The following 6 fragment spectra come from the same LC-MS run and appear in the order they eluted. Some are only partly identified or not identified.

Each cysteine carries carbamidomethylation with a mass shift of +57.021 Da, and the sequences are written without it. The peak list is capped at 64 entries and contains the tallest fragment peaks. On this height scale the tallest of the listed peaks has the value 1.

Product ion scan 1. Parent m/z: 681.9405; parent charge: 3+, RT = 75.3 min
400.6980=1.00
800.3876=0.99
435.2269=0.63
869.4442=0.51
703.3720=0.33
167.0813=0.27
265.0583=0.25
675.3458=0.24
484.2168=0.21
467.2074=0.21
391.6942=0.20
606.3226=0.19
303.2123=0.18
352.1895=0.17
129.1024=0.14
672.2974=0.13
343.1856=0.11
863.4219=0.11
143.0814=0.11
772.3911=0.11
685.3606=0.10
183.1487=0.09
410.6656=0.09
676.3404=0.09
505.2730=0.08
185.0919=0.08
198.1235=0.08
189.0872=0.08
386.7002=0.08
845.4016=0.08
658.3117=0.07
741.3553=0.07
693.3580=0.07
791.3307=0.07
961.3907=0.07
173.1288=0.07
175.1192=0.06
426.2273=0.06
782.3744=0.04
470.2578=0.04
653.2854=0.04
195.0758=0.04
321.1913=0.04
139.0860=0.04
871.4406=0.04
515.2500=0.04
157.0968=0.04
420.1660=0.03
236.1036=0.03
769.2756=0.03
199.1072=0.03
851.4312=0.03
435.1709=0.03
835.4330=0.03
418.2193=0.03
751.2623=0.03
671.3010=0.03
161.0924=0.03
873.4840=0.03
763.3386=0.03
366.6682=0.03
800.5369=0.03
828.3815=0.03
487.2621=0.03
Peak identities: 303.2123 (y2), 505.2730 (y4), 606.3226 (y5), 703.3720 (y6), 352.1895 (y6^2+), 484.2168 (y8^2+), 189.0872 (b2), 129.1024 (y1-H2O), 487.2621 (y4-H2O), 685.3606 (y6-H2O), 343.1856 (y6-H2O^2+), 772.3911 (y7-H3PO4), 386.7002 (y7-H3PO4^2+), 869.4442 (y8-H3PO4), 435.2269 (y8-H3PO4^2+), 515.2500 (b5-H2O), 769.2756 (b7-H3PO4), 161.0924 (a2)
Hits:
- TSSKES(ph)S(ph)PIPS(ph)PTSDRK (0.35)
- TSS(ph)KESS(ph)PIPS(ph)PTSDRK (0.35)
- TSS(ph)KES(ph)SPIPS(ph)PTSDRK (0.15)
From protein: Spectrin beta chain, non-erythrocytic 1 (SPTBN1, Q01082)

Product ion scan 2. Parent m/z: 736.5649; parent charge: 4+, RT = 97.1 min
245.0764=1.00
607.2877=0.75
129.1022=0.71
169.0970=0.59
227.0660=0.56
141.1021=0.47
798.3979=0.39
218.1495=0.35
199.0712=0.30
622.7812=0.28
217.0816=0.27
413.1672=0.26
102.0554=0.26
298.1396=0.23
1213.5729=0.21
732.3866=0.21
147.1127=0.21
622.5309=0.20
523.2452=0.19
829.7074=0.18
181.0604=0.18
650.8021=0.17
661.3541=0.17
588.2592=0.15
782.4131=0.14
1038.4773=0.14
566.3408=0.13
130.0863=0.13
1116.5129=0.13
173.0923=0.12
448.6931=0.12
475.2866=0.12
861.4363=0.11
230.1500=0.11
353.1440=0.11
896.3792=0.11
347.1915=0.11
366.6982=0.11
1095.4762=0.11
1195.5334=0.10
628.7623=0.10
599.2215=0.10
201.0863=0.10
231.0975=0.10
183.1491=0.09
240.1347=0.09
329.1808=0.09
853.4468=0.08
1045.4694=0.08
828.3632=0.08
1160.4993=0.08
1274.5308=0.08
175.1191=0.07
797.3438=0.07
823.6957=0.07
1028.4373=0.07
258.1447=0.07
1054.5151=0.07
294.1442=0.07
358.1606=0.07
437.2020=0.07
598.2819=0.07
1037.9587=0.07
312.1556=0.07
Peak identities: 147.1127 (y1), 218.1495 (y2), 347.1915 (y3), 475.2866 (y4), 661.3541 (y6), 732.3866 (y7), 366.6982 (y7^2+), 861.4363 (y8), 245.0764 (b2), 358.1606 (b3), 129.1022 (y1-H2O), 130.0863 (y1-NH3), 329.1808 (y3-H2O), 1045.4694 (y10-H3PO4), 523.2452 (y10-H3PO4^2+), 1116.5129 (y11-H3PO4), 1213.5729 (y12-H3PO4), 607.2877 (y12-H3PO4^2+), 650.8021 (y13-H3PO4^2+), 1095.4762 (y21-H3PO4^2+), 1195.5334 (y23-H3PO4^2+), 227.0660 (b2-H2O), 437.2020 (b4-H2O), 102.0554 (a1), 217.0816 (a2), 141.1021 (PA-CO internal), 169.0970 (PA internal), 173.0923 (AE-CO internal), 201.0863 (AE internal), 230.1500 (TK internal), 231.0975 (ET internal), 240.1347 (EK-H2O internal), 258.1447 (EK internal), 298.1396 (PAE internal), 413.1672 (PAEN(deam) internal)
Hits:
- EDLPAEN(deam)GETKTEESPAS(ph)DEAGEKEAK via the M+1 peak (0.90)
Elemental formula: C116H185N30O57P; From protein: Non-histone chromosomal protein HMG-14 (HMGN1, P05114)

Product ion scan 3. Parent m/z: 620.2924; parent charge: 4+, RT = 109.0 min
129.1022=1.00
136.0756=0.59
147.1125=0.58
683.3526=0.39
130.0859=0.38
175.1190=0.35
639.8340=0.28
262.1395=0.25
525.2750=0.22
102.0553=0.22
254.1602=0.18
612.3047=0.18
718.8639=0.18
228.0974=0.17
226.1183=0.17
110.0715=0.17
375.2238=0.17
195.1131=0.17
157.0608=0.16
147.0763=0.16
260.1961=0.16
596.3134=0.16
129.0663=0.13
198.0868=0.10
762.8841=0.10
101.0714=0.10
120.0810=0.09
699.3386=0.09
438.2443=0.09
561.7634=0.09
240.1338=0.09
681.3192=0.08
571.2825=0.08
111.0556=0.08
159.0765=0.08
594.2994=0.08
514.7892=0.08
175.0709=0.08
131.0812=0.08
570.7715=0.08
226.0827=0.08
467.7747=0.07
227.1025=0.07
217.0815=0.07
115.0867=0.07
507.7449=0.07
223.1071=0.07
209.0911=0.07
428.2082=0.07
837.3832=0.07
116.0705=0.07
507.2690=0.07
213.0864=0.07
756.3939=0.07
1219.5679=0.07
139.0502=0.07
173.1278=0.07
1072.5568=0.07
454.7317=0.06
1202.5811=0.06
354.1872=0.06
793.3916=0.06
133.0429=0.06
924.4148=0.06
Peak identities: 147.1125 (y1), 262.1395 (y2), 375.2238 (y3), 514.7892 (y9^2+), 596.3134 (y10^2+), 639.8340 (y11^2+), 683.3526 (y12^2+), 718.8639 (y13^2+), 254.1602 (b2), 438.2443 (b4), 525.2750 (b5), 612.3047 (b6), 699.3386 (b7), 129.1022 (y1-H2O), 130.0859 (y1-NH3), 507.2690 (b5-H2O), 594.2994 (b6-H2O), 131.0812 (SA-CO internal), 147.0763 (SS-CO internal), 157.0608 (SS-H2O internal), 159.0765 (SA internal), 175.0709 (SS internal), 195.1131 (PP internal), 102.0553 (Imm-E), 136.0756 (Imm-Y)
Hits:
- RPPSSSSS(ph)SSASSYTGRPIELDK via the M+2 peak (0.35)
- RPPSSSSSS(ph)SASSYTGRPIELDK via the M+2 peak (0.35)
- RPPSSSSSSS(ph)ASSYTGRPIELDK via the M+2 peak (0.20)
From protein: Serine/threonine-protein kinase D2 (PRKD2, Q9BZL6)

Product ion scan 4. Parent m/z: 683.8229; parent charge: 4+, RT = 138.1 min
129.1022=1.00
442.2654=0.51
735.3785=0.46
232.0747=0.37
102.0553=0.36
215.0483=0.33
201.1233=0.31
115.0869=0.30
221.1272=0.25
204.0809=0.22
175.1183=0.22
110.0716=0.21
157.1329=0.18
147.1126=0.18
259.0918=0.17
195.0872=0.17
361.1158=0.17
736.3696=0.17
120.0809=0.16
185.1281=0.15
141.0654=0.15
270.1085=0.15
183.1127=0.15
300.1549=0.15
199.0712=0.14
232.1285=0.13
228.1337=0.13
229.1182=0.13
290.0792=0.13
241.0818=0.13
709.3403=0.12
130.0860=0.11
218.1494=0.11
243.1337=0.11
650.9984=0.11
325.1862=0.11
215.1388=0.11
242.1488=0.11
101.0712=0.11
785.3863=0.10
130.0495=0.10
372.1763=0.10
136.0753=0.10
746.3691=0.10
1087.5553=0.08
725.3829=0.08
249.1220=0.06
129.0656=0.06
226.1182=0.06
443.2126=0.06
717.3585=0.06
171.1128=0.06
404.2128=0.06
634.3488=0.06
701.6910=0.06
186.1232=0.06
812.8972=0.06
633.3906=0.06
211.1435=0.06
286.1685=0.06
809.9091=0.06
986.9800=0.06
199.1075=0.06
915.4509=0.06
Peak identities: 147.1126 (y1), 218.1494 (y2), 404.2128 (y4), 735.3785 (y7), 232.0747 (b2), 361.1158 (b3), 915.4509 (b16^2+), 129.1022 (y1-H2O), 130.0860 (y1-NH3), 201.1233 (y2-NH3), 809.9091 (y15-H3PO4^2+), 1087.5553 (y20-H3PO4^2+), 204.0809 (a2), 300.1549 (EVA internal), 372.1763 (LEE internal), 442.2654 (EIKA internal), 443.2126 (ALEE internal), 101.0712 (Imm-Q), 102.0553 (Imm-E), 110.0716 (Imm-H)
Hits:
- ACEVALEEIKAETEKQS(ph)PPHGEAK via the M+1 peak (0.85)
- ACEVALEEIKAET(ph)EKQSPPHGEAK via the M+1 peak (0.05)
Elemental formula: C112H184N31O44PS; From protein: Brefeldin A-inhibited guanine nucleotide-exchange protein 1 (ARFGEF1, Q9Y6D6)

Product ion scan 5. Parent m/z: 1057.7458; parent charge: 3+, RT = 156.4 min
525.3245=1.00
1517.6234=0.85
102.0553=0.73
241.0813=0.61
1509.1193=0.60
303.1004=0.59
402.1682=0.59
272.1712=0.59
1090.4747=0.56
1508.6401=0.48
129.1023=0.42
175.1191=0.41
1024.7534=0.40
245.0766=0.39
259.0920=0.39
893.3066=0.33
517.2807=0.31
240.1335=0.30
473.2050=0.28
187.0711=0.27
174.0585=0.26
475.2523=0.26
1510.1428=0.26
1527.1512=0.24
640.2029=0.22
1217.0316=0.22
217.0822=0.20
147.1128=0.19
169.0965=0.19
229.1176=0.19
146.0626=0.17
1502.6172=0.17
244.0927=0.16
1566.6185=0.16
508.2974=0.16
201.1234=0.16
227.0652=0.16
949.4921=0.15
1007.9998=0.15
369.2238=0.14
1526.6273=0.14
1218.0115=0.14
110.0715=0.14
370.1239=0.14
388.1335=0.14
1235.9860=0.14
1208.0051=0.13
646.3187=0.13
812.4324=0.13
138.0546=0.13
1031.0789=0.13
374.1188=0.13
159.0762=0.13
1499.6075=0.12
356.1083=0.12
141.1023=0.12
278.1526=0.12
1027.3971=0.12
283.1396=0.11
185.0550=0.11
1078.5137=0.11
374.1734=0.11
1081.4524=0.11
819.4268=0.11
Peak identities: 175.1191 (y1), 272.1712 (y2), 525.3245 (y4), 812.4324 (y7), 949.4921 (y8), 475.2523 (y8^2+), 1090.4747 (y18^2+), 508.2974 (y4-NH3), 1081.4524 (y18-H2O^2+), 893.3066 (b8-H3PO4), 1024.7534 (parent-H3PO4^3+), 370.1239 (EEE-H2O internal), 388.1335 (EEE internal), 102.0553 (Imm-E), 110.0715 (Imm-H)
Hits:
- MEVAEPS(ph)S(ph)PTEEEEEEEEHSAEPRPR via the M+1 peak (0.60)

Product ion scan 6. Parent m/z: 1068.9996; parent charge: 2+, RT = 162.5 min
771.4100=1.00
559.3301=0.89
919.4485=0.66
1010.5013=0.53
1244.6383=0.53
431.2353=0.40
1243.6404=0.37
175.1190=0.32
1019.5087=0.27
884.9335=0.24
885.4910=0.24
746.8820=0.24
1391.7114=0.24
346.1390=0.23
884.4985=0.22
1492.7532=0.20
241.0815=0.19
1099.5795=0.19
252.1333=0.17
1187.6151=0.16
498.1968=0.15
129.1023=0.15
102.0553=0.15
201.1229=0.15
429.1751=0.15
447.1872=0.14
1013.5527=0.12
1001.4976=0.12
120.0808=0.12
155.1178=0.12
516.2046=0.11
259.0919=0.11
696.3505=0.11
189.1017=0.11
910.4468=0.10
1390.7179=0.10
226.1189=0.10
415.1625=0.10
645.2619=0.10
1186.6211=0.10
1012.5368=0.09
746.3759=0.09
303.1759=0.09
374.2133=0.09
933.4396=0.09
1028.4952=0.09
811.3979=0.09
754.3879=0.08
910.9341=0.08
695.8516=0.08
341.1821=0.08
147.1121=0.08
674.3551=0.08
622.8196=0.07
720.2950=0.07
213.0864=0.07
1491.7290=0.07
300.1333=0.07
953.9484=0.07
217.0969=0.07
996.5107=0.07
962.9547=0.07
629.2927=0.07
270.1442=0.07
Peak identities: 175.1190 (y1), 303.1759 (y2), 374.2133 (y3), 431.2353 (y4), 559.3301 (y5), 674.3551 (y6), 771.4100 (y7), 884.4985 (y8), 1012.5368 (y9), 1099.5795 (y10), 1186.6211 (y11), 1243.6404 (y12), 1390.7179 (y13), 695.8516 (y13^2+), 1491.7290 (y14), 746.3759 (y14^2+), 201.1229 (b2), 754.3879 (y7-NH3), 270.1442 (b3-H3PO4), 341.1821 (PDK internal), 102.0553 (Imm-E), 120.0808 (Imm-F), 696.3505 (y13^2+ iso1), 746.8820 (y14^2+ iso1), 1187.6151 (y11 iso1), 1244.6383 (y12 iso1), 1391.7114 (y13 iso1)
Hits:
- ISS(ph)FETFGSSQLPDKGAQR via the M+2 peak (0.70)
- ISS(ph)FETFGSSQ(deam)LPDKGAQR via the M+1 peak (0.20)
From protein: Pro-interleukin-16 (IL16, Q14005)

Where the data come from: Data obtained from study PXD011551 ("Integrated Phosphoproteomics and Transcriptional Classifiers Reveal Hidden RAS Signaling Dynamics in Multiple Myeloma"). In terms of species, the sample is from Homo sapiens. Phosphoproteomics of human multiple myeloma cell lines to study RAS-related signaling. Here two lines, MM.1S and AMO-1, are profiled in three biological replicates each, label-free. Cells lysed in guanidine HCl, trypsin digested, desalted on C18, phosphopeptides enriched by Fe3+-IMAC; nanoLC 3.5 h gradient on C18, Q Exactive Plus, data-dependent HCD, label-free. The sample: health: multiple myeloma; strain: AMO-1; extract: phosphopeptide enrichment (Fe3+-IMAC). Digestion: trypsin. Instrument and fragmentation method: Q Exactive Plus, HCD.